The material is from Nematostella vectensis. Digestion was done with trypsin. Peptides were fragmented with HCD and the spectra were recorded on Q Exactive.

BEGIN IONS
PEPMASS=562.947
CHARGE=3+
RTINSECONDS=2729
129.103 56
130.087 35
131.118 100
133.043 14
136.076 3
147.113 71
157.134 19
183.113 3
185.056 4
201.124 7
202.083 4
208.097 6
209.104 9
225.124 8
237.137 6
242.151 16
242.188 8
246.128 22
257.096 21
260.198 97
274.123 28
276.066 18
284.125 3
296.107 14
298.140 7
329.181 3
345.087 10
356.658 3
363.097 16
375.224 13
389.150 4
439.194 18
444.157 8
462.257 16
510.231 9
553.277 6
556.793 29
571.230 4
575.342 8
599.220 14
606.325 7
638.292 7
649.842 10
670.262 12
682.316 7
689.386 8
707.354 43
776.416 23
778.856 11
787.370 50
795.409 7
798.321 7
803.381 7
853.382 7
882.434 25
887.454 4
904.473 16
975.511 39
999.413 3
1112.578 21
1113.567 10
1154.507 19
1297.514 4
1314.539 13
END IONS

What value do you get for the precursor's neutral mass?
1685.819 Da, which is the difference m/z − 1.00728 multiplied by 3.

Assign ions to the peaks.
147.113 -> y1 | 260.198 -> y2 | 375.224 -> y3 | 462.257 -> y4 | 575.342 -> y5 | 689.386 -> y6 | 776.416 -> y7 | 904.473 -> y8 | 975.511 -> y9 | 1112.578 -> y10 | 556.793 -> y10 2+ | 606.325 -> y11 2+ | 649.842 -> y12 2+ | 707.354 -> y13 2+ | 787.370 -> y14 2+ | 274.123 -> b2 | 389.150 -> b3 | 356.658 -> b6 2+ | 129.103 -> y1-H2O | 130.087 -> y1-NH3 | 242.188 -> y2-H2O | 887.454 -> y8-NH3 | 778.856 -> y14-NH3 2+ | 246.128 -> a2 | 183.113 -> internal-LS-H2O | 201.124 -> internal-LS | 202.083 -> internal-SN | 209.104 -> internal-HA | 237.137 -> internal-VH | 276.066 -> internal-C[Carbamidomethyl]D | 345.087 -> internal-C[Carbamidomethyl]DS-H2O | 363.097 -> internal-C[Carbamidomethyl]DS | 439.194 -> internal-DSVH | 133.043 -> Imm-C(cam)

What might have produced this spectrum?
LC[Carbamidomethyl]DSVHAQSNLSDIK, probability 0.99